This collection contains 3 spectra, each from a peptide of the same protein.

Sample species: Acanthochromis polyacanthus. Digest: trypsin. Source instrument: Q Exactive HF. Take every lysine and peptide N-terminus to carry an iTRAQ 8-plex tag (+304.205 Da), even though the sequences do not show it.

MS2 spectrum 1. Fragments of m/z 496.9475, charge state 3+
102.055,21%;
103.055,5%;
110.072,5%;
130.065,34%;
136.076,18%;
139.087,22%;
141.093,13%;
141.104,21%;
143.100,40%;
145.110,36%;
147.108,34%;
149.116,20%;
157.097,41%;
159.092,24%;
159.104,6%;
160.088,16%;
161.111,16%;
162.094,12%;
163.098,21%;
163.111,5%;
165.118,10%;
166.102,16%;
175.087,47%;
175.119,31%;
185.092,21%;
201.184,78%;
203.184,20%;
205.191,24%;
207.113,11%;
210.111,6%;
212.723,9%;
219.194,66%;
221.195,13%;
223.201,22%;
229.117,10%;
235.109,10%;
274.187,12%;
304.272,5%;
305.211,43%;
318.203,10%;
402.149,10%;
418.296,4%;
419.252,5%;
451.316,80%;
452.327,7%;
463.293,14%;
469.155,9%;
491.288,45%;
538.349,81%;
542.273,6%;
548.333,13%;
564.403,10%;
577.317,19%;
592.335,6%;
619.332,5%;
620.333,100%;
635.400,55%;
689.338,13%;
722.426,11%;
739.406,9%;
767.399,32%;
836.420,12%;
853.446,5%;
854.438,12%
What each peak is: 102.055 immonium E, 159.092 immonium W, 305.211 tag ion, 318.203 y3 2+, 451.316 y1, 463.293 a1, 491.288 b1, 538.349 y2, 592.335 a2, 620.333 b2, 635.400 y3, 722.426 y4, 739.406 a3, 767.399 b3, 836.420 b4-H2O, 854.438 b4
Candidate peptides:
- WEFSPSK 0.99

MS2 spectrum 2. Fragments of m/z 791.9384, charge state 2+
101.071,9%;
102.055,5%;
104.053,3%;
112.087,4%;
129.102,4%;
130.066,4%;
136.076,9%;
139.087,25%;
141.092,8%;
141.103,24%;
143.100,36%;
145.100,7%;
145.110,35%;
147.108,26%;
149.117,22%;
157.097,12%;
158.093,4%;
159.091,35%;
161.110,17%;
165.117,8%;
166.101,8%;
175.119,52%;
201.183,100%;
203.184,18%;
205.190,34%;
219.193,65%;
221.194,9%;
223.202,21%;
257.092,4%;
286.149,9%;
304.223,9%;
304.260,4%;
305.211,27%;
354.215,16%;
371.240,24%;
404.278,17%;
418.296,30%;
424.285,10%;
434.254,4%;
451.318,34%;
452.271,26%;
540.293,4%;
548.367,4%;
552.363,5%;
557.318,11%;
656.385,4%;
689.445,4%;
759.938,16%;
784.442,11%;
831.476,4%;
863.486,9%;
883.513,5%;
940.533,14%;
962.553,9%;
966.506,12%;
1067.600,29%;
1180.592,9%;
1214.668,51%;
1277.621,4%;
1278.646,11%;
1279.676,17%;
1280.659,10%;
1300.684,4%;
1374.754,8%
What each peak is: 101.071 immonium Q, 104.053 immonium M, 112.087 immonium R-NH3, 158.093 y1-NH3, 159.091 immonium W, 175.119 y1, 305.211 tag ion, 354.215 y3-NH3, 371.240 y3, 424.285 a1, 540.293 y4-NH3, 557.318 y4, 656.385 y5, 759.938 precursor-CH4SO 2+, 784.442 y6, 863.486 b5-CH4SO, 883.513 y7, 962.553 b6-CH4SO, 1067.600 y9-CH4SO
Candidate peptides:
- FTM(ox)VQVWPVR 0.99

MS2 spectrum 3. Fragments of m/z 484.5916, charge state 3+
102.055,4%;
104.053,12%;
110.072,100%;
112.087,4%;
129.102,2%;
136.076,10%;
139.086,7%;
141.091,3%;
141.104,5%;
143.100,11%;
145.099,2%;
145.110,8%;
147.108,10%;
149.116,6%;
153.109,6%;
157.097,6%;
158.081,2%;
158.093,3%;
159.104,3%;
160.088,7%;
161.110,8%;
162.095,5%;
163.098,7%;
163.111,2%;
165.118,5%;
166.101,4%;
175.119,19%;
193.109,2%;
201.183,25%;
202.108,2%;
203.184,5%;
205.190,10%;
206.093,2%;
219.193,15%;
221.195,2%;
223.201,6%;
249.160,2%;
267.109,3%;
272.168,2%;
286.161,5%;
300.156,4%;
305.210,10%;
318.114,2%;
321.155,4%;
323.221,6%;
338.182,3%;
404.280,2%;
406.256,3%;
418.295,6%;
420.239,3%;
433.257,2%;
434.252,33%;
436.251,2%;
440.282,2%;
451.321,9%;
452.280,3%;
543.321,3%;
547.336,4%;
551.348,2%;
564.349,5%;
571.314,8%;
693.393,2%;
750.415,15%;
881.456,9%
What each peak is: 102.055 immonium E, 104.053 immonium M, 110.072 immonium H, 112.087 immonium R-NH3, 136.076 immonium Y, 158.093 y1-NH3, 175.119 y1, 286.161 b2 2+, 300.156 internal GEI, 305.210 tag ion, 318.114 internal MGE, 321.155 y2-NH3, 338.182 y2, 406.256 a1, 433.257 y3-H2O, 434.252 b1, 543.321 a2, 564.349 y4, 571.314 b2, 693.393 y5, 750.415 y6, 881.456 y7
Candidate peptides:
- EHMGEILYR 0.99

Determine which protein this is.
H(+)-transporting two-sector ATPase (A0A3Q1EBH5).

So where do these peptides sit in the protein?
WEFSPSK (133-139), FTMVQVWPVR (203-212), EHMGEILYR (572-580).

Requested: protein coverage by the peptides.
The coverage comes to 26 of 617 residues, or 4%.